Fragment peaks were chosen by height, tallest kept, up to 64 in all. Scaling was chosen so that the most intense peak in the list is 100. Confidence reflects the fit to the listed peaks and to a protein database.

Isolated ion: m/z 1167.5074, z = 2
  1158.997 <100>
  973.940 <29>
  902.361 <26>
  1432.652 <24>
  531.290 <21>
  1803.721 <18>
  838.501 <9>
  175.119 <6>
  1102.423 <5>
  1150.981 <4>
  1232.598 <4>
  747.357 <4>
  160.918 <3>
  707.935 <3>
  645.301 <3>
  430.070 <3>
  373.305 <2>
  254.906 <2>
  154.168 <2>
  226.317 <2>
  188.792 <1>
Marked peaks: y1 175.119, y4 531.290, y6 747.357, b8 902.361, y16++ 973.940, b10 1102.423, parent-NH3++ 1158.997, y10 1232.598, y12 1432.652, b16 1803.721
First choice: NTGDRENDAEINEETDNLER
ID confidence: fairly high
Alternative assignments: none found
Elemental formula: C90H144N30O43; Share of listed intensity explained: 88%; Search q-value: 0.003; Observed mass: 2333.000 Da; Residues the ladder does not order: N1-D4, R5-D8, A9-E10, I11-E14, T15-D16, N17-E19

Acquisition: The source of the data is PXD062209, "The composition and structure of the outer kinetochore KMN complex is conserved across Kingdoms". The sample is from Arabidopsis thaliana. Arabidopsis cell cultures expressing GSrhino-tagged baits; GSrhino affinity pull-down, on-bead tryptic digestion; LC-MS/MS on Q Exactive; NSAF-based filtering against a control AP-MS dataset. Experimental condition: material: cell suspension culture; extract: GSrhino affinity purification, on-bead digest. Cleaved with trypsin. Spectra were acquired on Q Exactive.